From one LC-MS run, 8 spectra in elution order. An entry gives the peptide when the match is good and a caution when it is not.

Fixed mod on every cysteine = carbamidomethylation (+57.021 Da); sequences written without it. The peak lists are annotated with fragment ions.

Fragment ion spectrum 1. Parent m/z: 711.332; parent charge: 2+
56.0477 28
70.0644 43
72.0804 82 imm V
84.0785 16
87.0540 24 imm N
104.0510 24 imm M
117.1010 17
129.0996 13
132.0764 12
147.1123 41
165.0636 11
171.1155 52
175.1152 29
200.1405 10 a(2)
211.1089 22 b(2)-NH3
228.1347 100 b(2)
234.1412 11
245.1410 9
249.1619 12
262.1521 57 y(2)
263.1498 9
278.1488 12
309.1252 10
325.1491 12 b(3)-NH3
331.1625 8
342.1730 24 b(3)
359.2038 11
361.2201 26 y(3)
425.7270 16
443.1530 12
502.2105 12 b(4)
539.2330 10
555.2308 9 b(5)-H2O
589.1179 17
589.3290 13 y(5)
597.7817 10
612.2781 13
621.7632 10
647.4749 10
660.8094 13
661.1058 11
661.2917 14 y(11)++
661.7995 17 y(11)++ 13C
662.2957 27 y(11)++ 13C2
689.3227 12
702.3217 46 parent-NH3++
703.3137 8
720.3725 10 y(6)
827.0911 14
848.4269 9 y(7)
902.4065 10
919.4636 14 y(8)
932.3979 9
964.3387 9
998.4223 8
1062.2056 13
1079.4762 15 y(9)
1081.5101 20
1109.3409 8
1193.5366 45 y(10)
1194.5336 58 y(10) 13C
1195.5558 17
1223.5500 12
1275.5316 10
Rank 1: VQNCAQMEVVSR selected as M+1, very likely, 90%
Theoretical neutral mass: 1419.6599 Da

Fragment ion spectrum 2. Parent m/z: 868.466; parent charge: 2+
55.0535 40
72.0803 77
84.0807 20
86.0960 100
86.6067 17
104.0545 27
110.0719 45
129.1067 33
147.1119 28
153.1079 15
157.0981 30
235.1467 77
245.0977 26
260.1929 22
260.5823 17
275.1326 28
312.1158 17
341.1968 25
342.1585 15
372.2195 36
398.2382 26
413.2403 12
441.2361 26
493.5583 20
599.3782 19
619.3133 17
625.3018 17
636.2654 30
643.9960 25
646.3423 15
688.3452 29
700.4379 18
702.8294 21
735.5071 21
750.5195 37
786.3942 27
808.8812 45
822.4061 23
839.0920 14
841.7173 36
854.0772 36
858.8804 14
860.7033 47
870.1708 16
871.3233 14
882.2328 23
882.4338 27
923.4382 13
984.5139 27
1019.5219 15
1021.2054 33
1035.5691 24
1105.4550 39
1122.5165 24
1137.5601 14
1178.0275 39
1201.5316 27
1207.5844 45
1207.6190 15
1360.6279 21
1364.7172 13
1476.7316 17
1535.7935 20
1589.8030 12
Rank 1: not identified

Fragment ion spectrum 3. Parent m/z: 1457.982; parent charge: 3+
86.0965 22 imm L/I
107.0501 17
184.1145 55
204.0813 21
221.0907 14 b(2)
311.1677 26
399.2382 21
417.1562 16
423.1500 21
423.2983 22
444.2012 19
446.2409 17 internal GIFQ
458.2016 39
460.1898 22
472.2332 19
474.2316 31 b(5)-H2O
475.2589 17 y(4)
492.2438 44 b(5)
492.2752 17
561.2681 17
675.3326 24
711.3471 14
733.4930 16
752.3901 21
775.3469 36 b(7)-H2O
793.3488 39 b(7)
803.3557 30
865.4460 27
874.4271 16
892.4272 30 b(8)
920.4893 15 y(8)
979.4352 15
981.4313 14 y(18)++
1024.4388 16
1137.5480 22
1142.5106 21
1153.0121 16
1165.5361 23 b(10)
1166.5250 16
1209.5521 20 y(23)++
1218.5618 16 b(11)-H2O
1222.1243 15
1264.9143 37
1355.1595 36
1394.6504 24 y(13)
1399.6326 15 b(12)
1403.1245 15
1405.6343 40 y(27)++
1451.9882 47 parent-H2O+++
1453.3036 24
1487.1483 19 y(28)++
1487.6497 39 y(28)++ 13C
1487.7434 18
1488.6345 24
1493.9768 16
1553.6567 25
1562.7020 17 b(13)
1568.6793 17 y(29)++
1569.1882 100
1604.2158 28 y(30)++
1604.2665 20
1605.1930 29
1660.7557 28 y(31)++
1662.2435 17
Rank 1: GYSLADWVCLAYYTSGFNTAAVDHEADGSTNN(deam)GIFQVNSR, likely, 70% or GYSLADWVCLAYYTSGFNTAAVDHEADGSTN(deam)NGIFQVNSR, long shot, 10% or another sequence or form, long shot, 20%

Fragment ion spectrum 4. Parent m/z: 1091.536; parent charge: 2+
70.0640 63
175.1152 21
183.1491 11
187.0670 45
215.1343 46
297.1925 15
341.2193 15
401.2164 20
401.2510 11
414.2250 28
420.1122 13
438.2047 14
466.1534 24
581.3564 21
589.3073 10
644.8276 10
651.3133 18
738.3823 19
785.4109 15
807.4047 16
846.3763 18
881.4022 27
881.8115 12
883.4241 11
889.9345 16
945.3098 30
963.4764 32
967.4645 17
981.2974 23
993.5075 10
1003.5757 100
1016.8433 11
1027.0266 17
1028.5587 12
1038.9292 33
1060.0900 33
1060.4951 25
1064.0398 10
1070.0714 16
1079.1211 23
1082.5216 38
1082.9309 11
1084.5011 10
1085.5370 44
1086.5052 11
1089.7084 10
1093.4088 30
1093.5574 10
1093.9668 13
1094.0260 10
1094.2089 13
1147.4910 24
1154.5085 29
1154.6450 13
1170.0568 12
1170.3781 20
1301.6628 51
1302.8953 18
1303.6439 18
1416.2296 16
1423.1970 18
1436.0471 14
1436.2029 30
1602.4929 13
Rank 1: no reliable match

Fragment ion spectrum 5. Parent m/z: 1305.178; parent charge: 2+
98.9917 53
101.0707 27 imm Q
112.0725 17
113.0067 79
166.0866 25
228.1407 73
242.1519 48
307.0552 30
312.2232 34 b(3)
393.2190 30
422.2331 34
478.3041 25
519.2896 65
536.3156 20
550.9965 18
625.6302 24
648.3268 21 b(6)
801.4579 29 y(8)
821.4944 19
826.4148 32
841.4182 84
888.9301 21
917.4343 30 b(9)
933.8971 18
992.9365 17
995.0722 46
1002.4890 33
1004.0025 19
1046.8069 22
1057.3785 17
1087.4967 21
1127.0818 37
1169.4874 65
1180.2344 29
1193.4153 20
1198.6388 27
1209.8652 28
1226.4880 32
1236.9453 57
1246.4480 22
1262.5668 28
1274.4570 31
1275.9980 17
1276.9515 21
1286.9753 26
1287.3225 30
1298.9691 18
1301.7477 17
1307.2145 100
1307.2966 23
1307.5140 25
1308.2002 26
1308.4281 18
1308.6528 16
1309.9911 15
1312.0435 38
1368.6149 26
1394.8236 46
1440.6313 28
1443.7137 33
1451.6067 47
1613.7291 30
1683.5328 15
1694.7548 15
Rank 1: IVVQGEPGDEFFIILEGSAAVLQR + a sodium ion in place of a proton (+21.982 Da) (site open), long shot, 30% or another sequence or form, likely, 70%

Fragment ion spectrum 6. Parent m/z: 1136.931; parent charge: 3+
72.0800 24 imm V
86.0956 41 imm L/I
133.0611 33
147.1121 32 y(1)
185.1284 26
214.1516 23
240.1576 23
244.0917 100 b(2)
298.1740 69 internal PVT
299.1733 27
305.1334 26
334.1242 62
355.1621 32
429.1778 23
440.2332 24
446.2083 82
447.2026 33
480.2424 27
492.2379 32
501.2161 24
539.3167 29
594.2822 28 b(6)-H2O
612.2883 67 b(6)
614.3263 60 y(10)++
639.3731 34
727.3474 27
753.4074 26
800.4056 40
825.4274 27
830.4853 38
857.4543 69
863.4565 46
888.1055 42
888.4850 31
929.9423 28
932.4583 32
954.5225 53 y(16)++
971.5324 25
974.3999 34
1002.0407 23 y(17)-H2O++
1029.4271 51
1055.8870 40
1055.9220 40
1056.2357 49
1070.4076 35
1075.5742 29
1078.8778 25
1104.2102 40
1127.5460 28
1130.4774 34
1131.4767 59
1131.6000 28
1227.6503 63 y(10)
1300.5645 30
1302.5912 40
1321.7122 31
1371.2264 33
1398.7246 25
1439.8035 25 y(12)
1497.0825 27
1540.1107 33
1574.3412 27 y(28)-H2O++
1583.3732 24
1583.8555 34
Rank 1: DQPVTAGVTYVEQIPEQ(deam)IVIPFTDHIAWLK, toss-up, 40% or DQPVTAGVTYVEQIPEQIVIPFTDHIAWLK selected as M+1, long shot, 15% or another sequence or form, toss-up, 45%

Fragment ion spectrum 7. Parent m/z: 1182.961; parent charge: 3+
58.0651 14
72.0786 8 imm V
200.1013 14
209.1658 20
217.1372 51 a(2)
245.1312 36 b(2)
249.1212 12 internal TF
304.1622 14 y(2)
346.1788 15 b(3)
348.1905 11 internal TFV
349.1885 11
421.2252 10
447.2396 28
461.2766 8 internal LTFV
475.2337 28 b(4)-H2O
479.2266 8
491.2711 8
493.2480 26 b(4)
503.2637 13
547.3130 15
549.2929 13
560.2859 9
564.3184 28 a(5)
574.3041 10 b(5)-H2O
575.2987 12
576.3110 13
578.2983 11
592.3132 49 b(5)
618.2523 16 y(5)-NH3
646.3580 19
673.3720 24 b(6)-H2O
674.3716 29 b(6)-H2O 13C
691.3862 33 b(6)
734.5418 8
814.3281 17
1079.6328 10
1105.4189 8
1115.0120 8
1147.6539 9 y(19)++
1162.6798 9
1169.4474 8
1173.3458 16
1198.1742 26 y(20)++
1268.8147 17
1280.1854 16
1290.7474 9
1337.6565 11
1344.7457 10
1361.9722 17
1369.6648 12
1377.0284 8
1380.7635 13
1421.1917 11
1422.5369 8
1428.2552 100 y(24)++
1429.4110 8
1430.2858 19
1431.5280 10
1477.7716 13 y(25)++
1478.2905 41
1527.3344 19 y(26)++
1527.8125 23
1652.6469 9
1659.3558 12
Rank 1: MLTFVVPAEYTGTLEYLFNIIRILIMAEER selected as M+1, likely, 80% or MLTFVVPAEYTGTLEYLFN(deam)IIRILIMAEER, long shot, 10%

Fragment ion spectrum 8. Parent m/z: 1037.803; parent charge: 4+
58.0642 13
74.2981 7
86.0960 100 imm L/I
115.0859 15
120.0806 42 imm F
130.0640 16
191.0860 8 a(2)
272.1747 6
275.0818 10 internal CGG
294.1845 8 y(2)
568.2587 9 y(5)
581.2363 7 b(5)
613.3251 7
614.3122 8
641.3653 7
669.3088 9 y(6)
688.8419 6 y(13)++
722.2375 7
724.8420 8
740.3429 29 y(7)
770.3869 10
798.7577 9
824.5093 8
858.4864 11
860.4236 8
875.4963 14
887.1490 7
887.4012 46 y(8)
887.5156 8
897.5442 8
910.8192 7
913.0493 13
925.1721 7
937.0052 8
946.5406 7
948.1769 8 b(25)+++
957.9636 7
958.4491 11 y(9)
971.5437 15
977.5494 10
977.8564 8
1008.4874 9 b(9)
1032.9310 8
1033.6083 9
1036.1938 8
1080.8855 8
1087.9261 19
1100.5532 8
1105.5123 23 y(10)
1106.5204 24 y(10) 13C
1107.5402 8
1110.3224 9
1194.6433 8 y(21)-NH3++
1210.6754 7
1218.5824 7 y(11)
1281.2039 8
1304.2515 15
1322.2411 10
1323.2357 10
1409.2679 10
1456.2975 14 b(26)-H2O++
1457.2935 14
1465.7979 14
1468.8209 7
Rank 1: MSSFQLNLSPLKEPLGFIKVLEWIASIFAFATCGGFK selected as M+1, very likely, 85% or MSSFQLN(deam)LSPLKEPLGFIKVLEWIASIFAFATCGGFK, long shot, 5%
Theoretical neutral mass: 4146.1726 Da

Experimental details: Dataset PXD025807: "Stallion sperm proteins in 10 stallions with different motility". Source species: Equus caballus. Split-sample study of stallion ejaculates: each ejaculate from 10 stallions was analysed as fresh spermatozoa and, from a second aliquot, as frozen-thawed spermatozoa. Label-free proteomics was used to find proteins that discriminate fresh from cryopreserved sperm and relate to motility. The sample: material: spermatozoa; method: reversed-phase UHPLC, positive ESI, Q-TOF, auto MS/MS, label-free. Proteins were cut into peptides with trypsin. Fragmentation: CID.